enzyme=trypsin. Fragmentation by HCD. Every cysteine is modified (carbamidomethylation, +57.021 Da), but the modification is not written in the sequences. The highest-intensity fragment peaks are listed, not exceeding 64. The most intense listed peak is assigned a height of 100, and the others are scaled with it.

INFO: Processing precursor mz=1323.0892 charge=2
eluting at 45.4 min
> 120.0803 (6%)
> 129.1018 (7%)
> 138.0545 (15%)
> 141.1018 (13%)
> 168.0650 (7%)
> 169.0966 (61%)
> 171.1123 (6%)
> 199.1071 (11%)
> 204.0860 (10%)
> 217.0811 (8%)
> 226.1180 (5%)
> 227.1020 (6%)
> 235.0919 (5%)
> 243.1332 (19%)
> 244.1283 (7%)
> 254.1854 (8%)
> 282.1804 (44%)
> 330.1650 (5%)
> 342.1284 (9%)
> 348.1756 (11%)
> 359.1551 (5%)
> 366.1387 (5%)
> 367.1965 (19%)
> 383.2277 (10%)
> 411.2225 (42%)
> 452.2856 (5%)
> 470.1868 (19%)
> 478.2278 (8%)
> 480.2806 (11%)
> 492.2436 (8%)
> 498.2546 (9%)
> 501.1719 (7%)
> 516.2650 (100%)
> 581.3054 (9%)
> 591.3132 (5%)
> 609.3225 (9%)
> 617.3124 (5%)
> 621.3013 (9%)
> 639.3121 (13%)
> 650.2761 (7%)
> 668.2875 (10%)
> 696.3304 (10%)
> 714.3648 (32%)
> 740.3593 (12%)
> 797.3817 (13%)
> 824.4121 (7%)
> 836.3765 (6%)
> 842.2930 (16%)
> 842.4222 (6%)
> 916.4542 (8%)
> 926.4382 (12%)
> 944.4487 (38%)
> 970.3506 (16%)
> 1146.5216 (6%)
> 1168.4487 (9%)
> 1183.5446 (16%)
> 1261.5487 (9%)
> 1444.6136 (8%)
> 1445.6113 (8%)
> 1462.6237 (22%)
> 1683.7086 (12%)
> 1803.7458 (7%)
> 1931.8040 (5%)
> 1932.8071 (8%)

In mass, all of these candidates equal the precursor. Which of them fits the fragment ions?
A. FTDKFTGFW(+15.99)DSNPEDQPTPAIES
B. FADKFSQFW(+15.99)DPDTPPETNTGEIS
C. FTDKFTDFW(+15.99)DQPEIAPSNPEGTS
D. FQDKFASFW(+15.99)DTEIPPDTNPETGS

Candidate A.

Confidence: 0.90
Matched peaks:
516.27,y5
169.10,int(PA)
282.18,int(PAI)
411.22,int(PAIE)
944.45,b8
714.36,y7
1462.62,b12
243.13,int(IE)
367.20,int(PTPA)
470.19,int(PEDQ)
1183.54,y11
141.10,int(PA-CO)
639.31,b5
797.38,b7
740.36,b6
1683.71,y15-H2O
926.44,b8-H2O
480.28,int(PTPAI)
199.11,int(PT)
348.18,y3
668.29,int(PEDQPT)
383.23,int(TPAI)
498.25,y5-H2O
609.32,int(PTPAIE)
342.13,int(PED)
1261.55,b10
621.30,b5-H2O
1445.61,b12-H2O 13C
492.24,b4
1444.61,b12-H2O
1932.81,b16 13C
217.08,y2-H2O
916.45,a8
1803.75,b15
824.41,y8-H2O
244.13,int(DK)
842.42,y8
227.10,int(PE)
1146.52,b9
120.08,imm(F)
171.11,int(PT-CO)
1931.80,b16
235.09,y2
226.12,int(QP)
617.31,y6
330.17,y3-H2O